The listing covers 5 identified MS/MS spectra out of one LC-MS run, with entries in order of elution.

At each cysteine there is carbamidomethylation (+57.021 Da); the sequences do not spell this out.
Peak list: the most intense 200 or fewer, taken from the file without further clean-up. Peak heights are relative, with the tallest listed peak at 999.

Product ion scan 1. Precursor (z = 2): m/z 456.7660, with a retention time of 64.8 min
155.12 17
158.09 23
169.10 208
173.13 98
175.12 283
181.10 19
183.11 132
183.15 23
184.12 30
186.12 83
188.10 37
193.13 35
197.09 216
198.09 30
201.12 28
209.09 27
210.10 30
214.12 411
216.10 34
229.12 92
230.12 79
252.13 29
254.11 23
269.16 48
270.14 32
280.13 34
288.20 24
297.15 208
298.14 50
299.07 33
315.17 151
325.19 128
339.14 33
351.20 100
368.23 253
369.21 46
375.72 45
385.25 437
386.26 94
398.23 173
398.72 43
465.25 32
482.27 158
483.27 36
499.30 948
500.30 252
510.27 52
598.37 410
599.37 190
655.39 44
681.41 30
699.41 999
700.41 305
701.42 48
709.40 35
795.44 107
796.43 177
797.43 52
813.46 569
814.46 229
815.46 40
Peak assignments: y1 = 175.12, y2 = 288.20, y3 = 385.25, y4 = 499.30, y5 = 598.37, y6 = 699.41, y7 = 813.46, b2 = 214.12, b3 = 315.17, y1-NH3 = 158.09, y3-NH3 = 368.23, y4-NH3 = 482.27, y6-H2O = 681.41, y7-H2O = 795.44, y7-NH3 = 796.43, y7-H2O(2+) = 398.23, b2-NH3 = 197.09, b3-H2O = 297.15, b3-NH3 = 298.14, b5-H2O = 510.27, a2 = 186.12, int. TV-CO = 173.13, int. TV-H2O = 183.11, int. NT-CO = 188.10, int. NT-H2O = 198.09, int. TV = 201.12, int. NT = 216.10, int. NPL = 325.19, int. TV-H2O iso1 = 184.12, y3 iso1 = 386.26, y7-H2O(2+) iso1 = 398.72, y4-NH3 iso1 = 483.27, y4 iso1 = 500.30, y5 iso1 = 599.37, y6 iso1 = 700.41, y6 iso2 = 701.42, y7-NH3 iso1 = 797.43, y7 iso1 = 814.46, y7 iso2 = 815.46
Putative peptide: VNTVNPLR (0.99)
Cleavages seen: 7 of 7; Precursor neutral mass: 911.517 Da

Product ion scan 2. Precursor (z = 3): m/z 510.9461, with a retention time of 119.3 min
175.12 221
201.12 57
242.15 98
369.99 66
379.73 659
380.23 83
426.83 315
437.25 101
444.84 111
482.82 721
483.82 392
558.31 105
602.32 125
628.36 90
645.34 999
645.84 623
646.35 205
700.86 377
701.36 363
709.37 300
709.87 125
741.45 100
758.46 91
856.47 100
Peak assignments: y1 = 175.12, y6 = 758.46, y6(2+) = 379.73, y7(2+) = 437.25, y9(2+) = 558.31, y11(2+) = 645.34, y12(2+) = 709.37, b2 = 242.15, y5-NH3 = 628.36, y6-NH3 = 741.45, y7-NH3 = 856.47, y12-NH3(2+) = 700.86, int. SL = 201.12, y6(2+) iso1 = 380.23, y11(2+) iso1 = 645.84, y11(2+) iso2 = 646.35, y12-NH3(2+) iso1 = 701.36, y12(2+) iso1 = 709.87
Putative peptide: IQSSLEDISNRLR (0.99)
Cleavages seen: 6 of 12; Precursor neutral mass: 1529.816 Da

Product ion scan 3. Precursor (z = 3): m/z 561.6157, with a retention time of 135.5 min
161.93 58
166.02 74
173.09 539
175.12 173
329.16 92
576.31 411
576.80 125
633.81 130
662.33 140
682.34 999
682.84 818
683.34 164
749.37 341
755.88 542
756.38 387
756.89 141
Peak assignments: y1 = 175.12, y6 = 662.33, y7 = 749.37, y10(2+) = 576.31, y11(2+) = 633.81, y12(2+) = 682.34, y13(2+) = 755.88, b2 = 173.09, y10(2+) iso1 = 576.80, y12(2+) iso1 = 682.84, y12(2+) iso2 = 683.34, y13(2+) iso1 = 756.38
Putative peptide: TAFPDRFVSGGIMER (0.99)
Cleavages seen: 7 of 14; Precursor neutral mass: 1681.825 Da

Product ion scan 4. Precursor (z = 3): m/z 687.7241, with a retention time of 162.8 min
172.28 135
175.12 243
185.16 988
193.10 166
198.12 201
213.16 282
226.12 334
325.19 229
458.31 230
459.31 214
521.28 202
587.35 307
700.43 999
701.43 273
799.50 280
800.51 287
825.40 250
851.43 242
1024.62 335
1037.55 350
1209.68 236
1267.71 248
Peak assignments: y1 = 175.12, y4 = 458.31, y6 = 700.43, y7 = 799.50, y9 = 1024.62, y11 = 1209.68, b2 = 213.16, b5 = 587.35, b10 = 1037.55, a2 = 185.16, int. QP-CO = 198.12, int. QP = 226.12, int. PQV = 325.19, y6 iso1 = 701.43, y7 iso1 = 800.51
Putative peptide: LVFLNAHGGQPQVIEIVAR (0.90)
Cleavages seen: 8 of 18; Precursor neutral mass: 2060.150 Da

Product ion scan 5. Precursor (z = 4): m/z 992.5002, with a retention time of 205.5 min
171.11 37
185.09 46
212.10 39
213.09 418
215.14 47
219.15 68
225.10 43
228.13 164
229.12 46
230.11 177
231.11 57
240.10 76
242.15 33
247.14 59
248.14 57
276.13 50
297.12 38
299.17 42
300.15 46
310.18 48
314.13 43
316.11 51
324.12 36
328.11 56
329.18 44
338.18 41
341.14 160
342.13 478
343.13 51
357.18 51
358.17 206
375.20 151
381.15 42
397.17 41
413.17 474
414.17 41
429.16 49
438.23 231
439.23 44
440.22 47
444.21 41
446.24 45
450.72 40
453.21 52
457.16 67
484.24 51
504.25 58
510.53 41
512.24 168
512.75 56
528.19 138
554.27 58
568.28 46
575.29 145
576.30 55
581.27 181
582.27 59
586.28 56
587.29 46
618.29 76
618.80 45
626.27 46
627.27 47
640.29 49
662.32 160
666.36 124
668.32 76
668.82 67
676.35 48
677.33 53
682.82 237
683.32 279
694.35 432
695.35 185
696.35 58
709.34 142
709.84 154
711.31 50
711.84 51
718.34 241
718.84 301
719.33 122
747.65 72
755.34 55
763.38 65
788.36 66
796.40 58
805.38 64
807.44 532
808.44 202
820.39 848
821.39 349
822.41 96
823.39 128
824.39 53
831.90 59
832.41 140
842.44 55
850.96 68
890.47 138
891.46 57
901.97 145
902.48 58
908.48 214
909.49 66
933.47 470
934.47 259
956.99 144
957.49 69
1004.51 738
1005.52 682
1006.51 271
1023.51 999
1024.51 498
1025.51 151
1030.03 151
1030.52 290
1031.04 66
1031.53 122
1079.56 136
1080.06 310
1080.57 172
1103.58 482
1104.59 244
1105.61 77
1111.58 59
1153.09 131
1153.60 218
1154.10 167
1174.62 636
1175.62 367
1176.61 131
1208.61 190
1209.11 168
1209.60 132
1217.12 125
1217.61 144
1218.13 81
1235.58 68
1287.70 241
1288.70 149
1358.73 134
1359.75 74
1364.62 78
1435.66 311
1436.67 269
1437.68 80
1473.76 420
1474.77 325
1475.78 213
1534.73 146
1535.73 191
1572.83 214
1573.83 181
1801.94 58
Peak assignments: y2 = 310.18, y4 = 438.23, y5 = 575.29, y6 = 662.32, y7 = 763.38, y8 = 820.39, y9 = 933.47, y10 = 1004.51, y11 = 1103.58, y12 = 1174.62, y13 = 1287.70, y14 = 1358.73, y15 = 1473.76, y16 = 1572.83, y17(2+) = 850.96, y18 = 1801.94, y20(2+) = 1030.03, y21(2+) = 1079.56, y22(2+) = 1153.09, y23(2+) = 1217.12, b3 = 338.18, b4 = 453.21, b5 = 581.27, b6 = 694.35, b7 = 807.44, b8 = 908.48, b9 = 1023.51, b11 = 1235.58, b11(2+) = 618.29, b12 = 1364.62, b12(2+) = 682.82, b13 = 1435.66, b13(2+) = 718.34, b14 = 1534.73, b15(2+) = 831.90, y17-NH3(2+) = 842.44, y19-NH3(2+) = 956.99, y23-NH3(2+) = 1208.61, b6-H2O = 676.35, b6-NH3 = 677.33, b8-H2O = 890.47, b8-NH3 = 891.46, b13-H2O(2+) = 709.34, b15-NH3(2+) = 823.39, int. AV = 171.11, int. DP-CO = 185.09, int. QT-H2O = 212.10, int. DP = 213.09, int. LT = 215.14, int. FV-CO = 219.15, int. SH = 225.10, int. VQ = 228.13, int. VE = 229.12, int. QT = 230.11, int. QL = 242.15, int. FV = 247.14, int. QF-CO = 248.14, int. QF = 276.13, int. AVQ = 299.17, int. EAV = 300.15, int. TDP = 314.13, int. DEA = 316.11, int. PDE-H2O = 324.12, int. DPD = 328.11, int. TQV = 329.18, int. PDE = 342.13, int. DQL = 357.18, int. VQF = 375.20, int. HDQ = 381.15, int. PDEA = 413.17, int. TDPD = 429.16, int. TQVD = 444.21, int. AVQF = 446.24, int. DPDE = 457.16, int. QFVE = 504.25, int. PDEAVQ = 640.29, int. PDE iso1 = 343.13, int. PDEA iso1 = 414.17, y4 iso1 = 439.23, y5 iso1 = 576.30, b5 iso1 = 582.27, b11(2+) iso1 = 618.80, b13-H2O(2+) iso1 = 709.84, b13(2+) iso1 = 718.84, b7 iso1 = 808.44, y8 iso1 = 821.39, b8 iso1 = 909.49, y9 iso1 = 934.47, y19-NH3(2+) iso1 = 957.49, y10 iso1 = 1005.52, y10 iso2 = 1006.51, b9 iso1 = 1024.51, b9 iso2 = 1025.51, y20(2+) iso1 = 1030.52, y21(2+) iso1 = 1080.06, y21(2+) iso2 = 1080.57, y11 iso1 = 1104.59, y22(2+) iso1 = 1153.60, y22(2+) iso2 = 1154.10, y12 iso1 = 1175.62, y12 iso2 = 1176.61, y23-NH3(2+) iso1 = 1209.11, y23-NH3(2+) iso2 = 1209.60, y13 iso1 = 1288.70, b13 iso1 = 1436.67, b13 iso2 = 1437.68, y15 iso1 = 1474.77, y15 iso2 = 1475.78, b14 iso1 = 1535.73, y16 iso1 = 1573.83
Putative peptide: LSHDQLLTDPDEAVQFVEQTQVDALAVAIGTSHGAYK (0.99)
Cleavages seen: 30 of 36; Precursor neutral mass: 3965.972 Da

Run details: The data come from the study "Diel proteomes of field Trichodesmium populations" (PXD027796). Experimental condition: organism: Trichodesmium; material: colonies of mixed morphology; setting: open ocean surface, subtropical Atlantic; extract: SDS protein extract, tryptic digest. Cleavage enzyme: trypsin. Which instrument? Q Exactive HF.